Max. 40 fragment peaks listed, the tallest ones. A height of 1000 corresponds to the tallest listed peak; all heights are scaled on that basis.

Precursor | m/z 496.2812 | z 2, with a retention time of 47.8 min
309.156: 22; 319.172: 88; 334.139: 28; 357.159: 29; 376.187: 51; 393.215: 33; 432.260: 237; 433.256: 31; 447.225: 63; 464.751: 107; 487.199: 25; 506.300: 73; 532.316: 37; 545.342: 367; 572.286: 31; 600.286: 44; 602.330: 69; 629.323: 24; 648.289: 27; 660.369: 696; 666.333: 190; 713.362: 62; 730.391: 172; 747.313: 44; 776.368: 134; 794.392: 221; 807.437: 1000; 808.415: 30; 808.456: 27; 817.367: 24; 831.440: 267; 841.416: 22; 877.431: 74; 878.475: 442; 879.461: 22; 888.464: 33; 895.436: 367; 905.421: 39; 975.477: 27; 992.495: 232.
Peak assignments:
mz,ion
807.437,y(7)
660.369,y(6)
878.475,y(8)
545.342,y(5)
432.260,y(4)
319.172,y(3)
447.225,b(4)
376.187,int. FDL
334.139,int. AFD
Potential peptides:
#1 LAFDLLSGR: 99%
Modifications: none; Chemical formula: C45H74N12O13; Monoisotopic mass: 990.5498 Da; Precursor mass error: -2.0 ppm; Share of listed intensity explained: 54%; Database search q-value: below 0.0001; Observed mass: 990.548 Da; Residues the ladder does not order: S7-R9

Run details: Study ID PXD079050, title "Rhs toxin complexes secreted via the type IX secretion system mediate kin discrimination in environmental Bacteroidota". In terms of species, the sample is from Chryseobacterium nematophagum. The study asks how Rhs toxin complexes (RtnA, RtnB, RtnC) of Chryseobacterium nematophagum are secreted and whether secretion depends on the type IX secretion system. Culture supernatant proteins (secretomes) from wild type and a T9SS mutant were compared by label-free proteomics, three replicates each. For digestion, trypsin was used. The instrument used was timsTOF HT.